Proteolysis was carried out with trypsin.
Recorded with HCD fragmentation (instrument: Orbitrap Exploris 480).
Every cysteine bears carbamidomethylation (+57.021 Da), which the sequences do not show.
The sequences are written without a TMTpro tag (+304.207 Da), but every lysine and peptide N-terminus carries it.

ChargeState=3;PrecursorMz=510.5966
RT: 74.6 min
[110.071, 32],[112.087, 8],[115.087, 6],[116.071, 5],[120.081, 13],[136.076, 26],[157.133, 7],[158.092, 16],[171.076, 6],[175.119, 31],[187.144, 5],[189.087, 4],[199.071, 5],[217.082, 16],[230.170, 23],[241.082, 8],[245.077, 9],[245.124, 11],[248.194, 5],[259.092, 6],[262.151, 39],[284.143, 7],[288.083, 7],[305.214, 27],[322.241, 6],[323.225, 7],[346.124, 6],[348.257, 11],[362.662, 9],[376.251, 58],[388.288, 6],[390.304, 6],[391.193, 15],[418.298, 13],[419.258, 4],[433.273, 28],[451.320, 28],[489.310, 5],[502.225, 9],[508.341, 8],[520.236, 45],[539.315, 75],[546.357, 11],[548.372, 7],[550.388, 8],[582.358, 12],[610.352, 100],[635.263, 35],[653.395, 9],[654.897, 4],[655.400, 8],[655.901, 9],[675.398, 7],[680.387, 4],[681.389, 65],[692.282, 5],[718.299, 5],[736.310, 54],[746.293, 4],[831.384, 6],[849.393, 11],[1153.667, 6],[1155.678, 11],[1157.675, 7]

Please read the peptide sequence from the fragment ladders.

From precursor m/z 510.5966 and charge 3+, the neutral mass comes to 1528.768 Da.

y series (read from the C-terminus; start 19.018, water plus a proton):
y1 175.119: +156.101 = R
y2 262.151: +87.032 = S
y3 391.193: +129.042 = E
y4 520.236: +129.043 = E
y5 635.263: +115.027 = D
y6 736.310: +101.047 = T
y7 849.393: +113.083 = L/I
Between the last y ion and the whole peptide (MH+): 680.38 = a stretch that the mass alone does not identify

b ions in order from the N-terminus, measured from a proton (1.007):
b1 376.251: +375.244 = A with the terminal +304.21
b2 539.315: +163.064 = Y
b3 610.352: +71.037 = A
b4 681.389: +71.037 = A

AYAALTDEESR is the matched peptide, and its calculated mass is 1528.769 Da. The masses do not tell L from I, so that choice is not read from the ladders.

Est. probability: 99%
Fragment ions: 610.352 [b3]; 539.315 [b2]; 681.389 [b4]; 376.251 [b1]; 736.310 [y6]; 520.236 [y4]; 262.151 [y2]; 635.263 [y5]; 175.119 [y1]; 305.214 [tag ion]; 136.076 [imm(Y)]; 217.082 [internal-TD]; 158.092 [y1-NH3]; 391.193 [y3]; 582.358 [a3]; 348.257 [a1]; 849.393 [y7]; 245.124 [y2-NH3]; 653.395 [a4]; 245.077 [internal-DE]; 502.225 [y4-H2O]; 241.082 [internal-EE-H2O]; 112.087 [imm(R-NH3)]; 346.124 [internal-TDE]; 831.384 [y7-H2O]; 259.092 [internal-EE]; 199.071 [internal-TD-H2O]; 718.299 [y6-H2O]; 189.087 [internal-TD-CO]